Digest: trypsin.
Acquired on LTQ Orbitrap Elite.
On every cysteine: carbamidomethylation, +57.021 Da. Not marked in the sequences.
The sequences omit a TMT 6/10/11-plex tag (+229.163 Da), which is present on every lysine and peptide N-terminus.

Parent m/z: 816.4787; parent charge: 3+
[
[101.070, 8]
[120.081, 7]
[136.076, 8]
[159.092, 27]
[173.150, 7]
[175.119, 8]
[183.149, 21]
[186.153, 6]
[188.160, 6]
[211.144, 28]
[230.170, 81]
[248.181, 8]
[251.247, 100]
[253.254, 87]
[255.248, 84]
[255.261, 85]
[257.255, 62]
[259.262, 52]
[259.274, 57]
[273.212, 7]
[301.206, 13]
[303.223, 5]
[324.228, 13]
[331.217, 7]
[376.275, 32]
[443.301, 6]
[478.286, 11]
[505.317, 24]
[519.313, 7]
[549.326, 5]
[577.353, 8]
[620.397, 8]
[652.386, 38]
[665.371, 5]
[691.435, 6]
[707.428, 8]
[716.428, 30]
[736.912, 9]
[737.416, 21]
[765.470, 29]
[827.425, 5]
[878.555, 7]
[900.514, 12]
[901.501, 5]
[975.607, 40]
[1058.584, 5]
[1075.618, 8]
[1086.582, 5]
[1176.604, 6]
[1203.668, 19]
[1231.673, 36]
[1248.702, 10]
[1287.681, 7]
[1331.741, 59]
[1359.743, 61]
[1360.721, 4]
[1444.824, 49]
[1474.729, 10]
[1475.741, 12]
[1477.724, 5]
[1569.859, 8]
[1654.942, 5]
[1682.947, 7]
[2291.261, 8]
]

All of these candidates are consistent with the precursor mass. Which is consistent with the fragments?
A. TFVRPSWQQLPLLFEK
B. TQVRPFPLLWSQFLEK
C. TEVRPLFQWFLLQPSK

Option A, TFVRPSWQQLPLLFEK.

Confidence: 99%
Ions assigned: 376.275 y1, 505.317 y2, 652.386 y3, 765.470 y4, 878.555 y5, 975.607 y6, 331.217 b1, 478.286 b2, 577.353 b3, 1231.673 b8, 1359.743 b9, 736.912 b10++, 1569.859 b11, 1682.947 b12, 716.428 b4-NH3, 900.514 b6-NH3, 1086.582 b7-NH3, 303.223 a1, 1331.741 a9, 324.228 int(LPL), 101.070 imm Q, 120.081 imm F, 159.092 imm W, 230.170 intact tag